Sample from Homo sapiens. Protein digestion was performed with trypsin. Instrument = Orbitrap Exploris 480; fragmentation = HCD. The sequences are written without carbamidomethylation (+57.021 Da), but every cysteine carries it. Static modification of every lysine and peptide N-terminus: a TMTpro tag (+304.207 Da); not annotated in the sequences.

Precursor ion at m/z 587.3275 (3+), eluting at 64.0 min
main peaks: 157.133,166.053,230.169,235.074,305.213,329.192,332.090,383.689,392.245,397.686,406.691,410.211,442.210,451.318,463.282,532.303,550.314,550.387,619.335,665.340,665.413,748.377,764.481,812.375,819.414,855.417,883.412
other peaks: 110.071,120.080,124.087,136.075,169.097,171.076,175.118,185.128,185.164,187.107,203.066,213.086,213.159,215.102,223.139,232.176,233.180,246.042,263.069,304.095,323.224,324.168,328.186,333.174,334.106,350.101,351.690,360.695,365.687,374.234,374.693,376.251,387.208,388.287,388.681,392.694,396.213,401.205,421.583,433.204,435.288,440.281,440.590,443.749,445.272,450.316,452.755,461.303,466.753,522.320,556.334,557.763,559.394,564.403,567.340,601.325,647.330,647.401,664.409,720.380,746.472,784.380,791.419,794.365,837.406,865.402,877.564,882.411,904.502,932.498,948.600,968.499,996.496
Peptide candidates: {"SASN(deam)M(ox)AIVDVK": "99%"}
Modified residues: deamidation on N4 and oxidation on M5
Chemical formula: C63[13C]14H132N14[15N]4O25S
Calculated mass: 1758.9683 Da
Precursor mass error: -4.3 ppm
Intensity explained: 68%
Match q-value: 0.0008
Protein match: Alpha-2-macroglobulin (A2M, P01023)
Species: Homo sapiens
Observed mass: 1758.961 Da
Fragment matches: 157.133 is internal AI-CO, 185.128 is internal AI, 185.164 is internal IV-CO, 187.107 is internal VD-CO, 203.066 is internal SN(deam), 213.159 is internal IV, 215.102 is internal VD, 235.074 is internal N(deam)M(ox)-CO, 263.069 is internal N(deam)M(ox), 305.213 is whole tag, 328.186 is internal IVD, 332.090 is internal SN(deam)M(ox)-H2O, 334.106 is internal N(deam)M(ox)A, 350.101 is internal SN(deam)M(ox), 374.234 is y4-NH3++, 392.245 is b1, 435.288 is a2, 445.272 is b2-H2O, 451.318 is y1, 463.282 is b2, 522.320 is a3, 532.303 is b3-H2O, 550.314 is b3, 550.387 is y2, 647.330 is b4-H2O, 647.401 is y3-H2O, 665.340 is b4, 665.413 is y3, 746.472 is y4-H2O, 748.377 is b5-CH4SO, 764.481 is y4, 784.380 is a5, 794.365 is b5-H2O, 812.375 is b5, 819.414 is b6-CH4SO, 855.417 is a6, 865.402 is b6-H2O, 877.564 is y5, 883.412 is b6, 932.498 is b7-CH4SO, 948.600 is y6, 968.499 is a7, 996.496 is b7